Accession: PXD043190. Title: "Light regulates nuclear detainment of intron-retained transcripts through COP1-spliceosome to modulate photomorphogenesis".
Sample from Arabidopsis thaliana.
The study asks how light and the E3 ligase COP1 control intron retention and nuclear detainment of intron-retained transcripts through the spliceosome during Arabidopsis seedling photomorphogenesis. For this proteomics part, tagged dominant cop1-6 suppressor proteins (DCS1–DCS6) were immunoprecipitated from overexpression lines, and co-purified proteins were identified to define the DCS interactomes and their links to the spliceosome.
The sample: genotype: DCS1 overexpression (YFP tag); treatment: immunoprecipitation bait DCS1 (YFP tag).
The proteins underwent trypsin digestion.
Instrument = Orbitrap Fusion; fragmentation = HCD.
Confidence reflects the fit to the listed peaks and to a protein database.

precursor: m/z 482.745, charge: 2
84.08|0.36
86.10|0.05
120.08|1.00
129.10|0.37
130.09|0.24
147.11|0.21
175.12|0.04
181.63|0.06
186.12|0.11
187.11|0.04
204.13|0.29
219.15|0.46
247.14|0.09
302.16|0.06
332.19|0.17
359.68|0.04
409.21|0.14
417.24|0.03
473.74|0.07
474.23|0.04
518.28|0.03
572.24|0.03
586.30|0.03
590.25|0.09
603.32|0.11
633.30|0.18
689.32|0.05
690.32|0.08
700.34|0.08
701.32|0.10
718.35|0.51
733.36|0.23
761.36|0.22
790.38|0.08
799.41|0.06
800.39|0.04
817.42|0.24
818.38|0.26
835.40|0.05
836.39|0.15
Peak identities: 147.11 y1 | 204.13 y2 | 332.19 y4 | 603.32 y6 | 302.16 y6++ | 718.35 y7 | 359.68 y7++ | 817.42 y8 | 409.21 y8++ | 247.14 b2 | 518.28 b4 | 633.30 b5 | 690.32 b6 | 761.36 b7 | 818.38 b8 | 129.10 y1-H2O | 130.09 y1-NH3 | 186.12 y2-H2O | 187.11 y2-NH3 | 586.30 y6-NH3 | 700.34 y7-H2O | 701.32 y7-NH3 | 799.41 y8-H2O | 800.39 y8-NH3 | 219.15 a2 | 733.36 a7 | 790.38 a8 | 473.74 prec-H2O++ | 474.23 prec-NH3++ | 84.08 K-NH3 immonium | 120.08 F immonium
Putative peptide: FVDRDGAGK
Confidence: confident
Modifications: none
Backbone bonds with an ion: 8 of 8
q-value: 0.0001
Termini: one end was not made by the enzyme
Stretches of unproven order: none